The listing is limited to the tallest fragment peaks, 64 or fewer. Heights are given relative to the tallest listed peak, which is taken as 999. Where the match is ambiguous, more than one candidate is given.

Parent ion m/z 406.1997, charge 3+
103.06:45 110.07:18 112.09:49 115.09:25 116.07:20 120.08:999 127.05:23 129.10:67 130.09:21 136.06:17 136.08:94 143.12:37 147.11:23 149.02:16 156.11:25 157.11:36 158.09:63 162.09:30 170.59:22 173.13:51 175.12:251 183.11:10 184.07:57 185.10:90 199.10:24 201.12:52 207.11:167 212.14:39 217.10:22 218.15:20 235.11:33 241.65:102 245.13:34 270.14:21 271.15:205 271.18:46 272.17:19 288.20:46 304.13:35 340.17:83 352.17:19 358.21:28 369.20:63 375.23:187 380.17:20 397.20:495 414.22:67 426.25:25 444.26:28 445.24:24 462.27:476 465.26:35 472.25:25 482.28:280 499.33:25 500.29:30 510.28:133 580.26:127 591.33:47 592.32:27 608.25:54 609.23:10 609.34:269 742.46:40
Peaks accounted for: 175.12 [y1 +R], 288.20 [y2 +L], 375.23 [y3 +S], 462.27 [y4 +S], 609.34 [y5 +F], 271.15 [b2 +RN], 608.25 [b5 +S[+79.9663]GI], 157.11 [y1-18], 158.09 [y1-17], 271.18 [y2-17], 358.21 [y3-17], 444.26 [y4-18], 445.24 [y4-17], 591.33 [y5-18], 340.17 [b3-98], 170.59 [b3-98^2], 397.20 [b4-98], 199.10 [b4-98^2], 510.28 [b5-98], 580.26 [a5], 173.13 [internal SL-28], 183.11 [internal SL-18], 201.12 [internal SL], 207.11 [internal FS-28], 217.10 [internal FS-18], 235.11 [internal FS], 112.09 [imm(R-17)], 120.08 [imm(F)]
Interpretation: RNS[+79.9663]GIFSSLR
Confidence in the match: firm
Elemental formula: C48H82N17O18P | Theoretical neutral mass: 1215.5761 Da | Precursor mass error: +0.9 ppm | Bonds covered: 6 of 9 | Protein: Uncharacterized protein (NCU01910, Q7SH96) | Residues: 389-398 | Neutral mass: 1215.577 Da | Residues the ladder does not order: R1-N2, S3-I5

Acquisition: Species of origin: Neurospora crassa. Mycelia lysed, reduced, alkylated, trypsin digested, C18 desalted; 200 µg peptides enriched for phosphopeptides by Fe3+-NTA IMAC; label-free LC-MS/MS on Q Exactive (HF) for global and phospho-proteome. Experimental condition: strain: FGSC 2489; genotype: wild type; medium: Vogel's salts, pre-grown on 2% sucrose; treatment: D-galacturonic acid + L-rhamnose; dose: 1 mM each; time: 2 minute; extract: IMAC phosphopeptide enrichment. The protease here was trypsin.